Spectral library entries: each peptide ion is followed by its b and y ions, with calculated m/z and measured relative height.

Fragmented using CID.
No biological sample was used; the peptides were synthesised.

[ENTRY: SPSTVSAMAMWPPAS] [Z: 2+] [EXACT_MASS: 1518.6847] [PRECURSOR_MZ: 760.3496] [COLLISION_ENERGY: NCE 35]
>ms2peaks
272.124	0.004 b3
274.140	0.036 y3
371.193	0.593 y4
373.172	0.009 b4
472.240	0.081 b5
557.272	0.205 y5
559.272	0.017 b6
630.309	0.027 b7
688.312	0.038 y6
832.387	0.040 b9
890.390	0.049 y8
961.427	0.019 y9
963.427	0.225 b10
1048.459	0.112 y10
1147.527	0.008 y11
1149.507	1.000 b11
1246.559	0.020 b12
1248.575	0.004 y12
1414.649	0.001 b14

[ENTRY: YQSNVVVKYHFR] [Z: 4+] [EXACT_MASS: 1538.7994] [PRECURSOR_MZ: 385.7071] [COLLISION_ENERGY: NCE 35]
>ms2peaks
153.754	0.001 y3^3+
161.597	0.001 y2^2+
175.119	0.084 y1
230.127	0.026 y3^2+
250.806	0.012 y5^3+
283.829	0.123 y6^3+
292.129	0.474 b2
311.658	0.057 y4^2+
316.852	0.510 y7^3+
322.187	0.127 y2
349.875	0.261 y8^3+
375.706	0.376 y5^2+
379.161	0.009 b3
387.889	0.007 y9^3+
416.900	0.083 y10^3+
425.240	0.122 y6^2+
455.903	0.050 b11^3+
459.586	0.668 y11^3+
459.756	0.668 b8^2+
493.204	0.839 b4
524.309	0.288 y8^2+
541.287	0.023 b9^2+
581.330	0.042 y9^2+
592.273	1.000 b5
609.817	0.006 b10^2+
622.310	0.390 y4
683.351	0.005 b11^2+
691.341	0.019 b6
750.405	0.052 y5
790.409	0.002 b7
849.473	0.005 y6
918.504	0.001 b8

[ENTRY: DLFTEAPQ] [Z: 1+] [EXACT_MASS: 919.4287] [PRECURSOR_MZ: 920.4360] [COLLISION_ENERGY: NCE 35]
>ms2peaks
315.166	0.052 y3
376.187	0.008 b3
444.209	0.009 y4
477.234	0.011 b4
545.257	0.026 y5
606.277	0.034 b5
677.314	1.000 b6
692.325	0.027 y6
774.367	0.053 b7
805.409	0.008 y7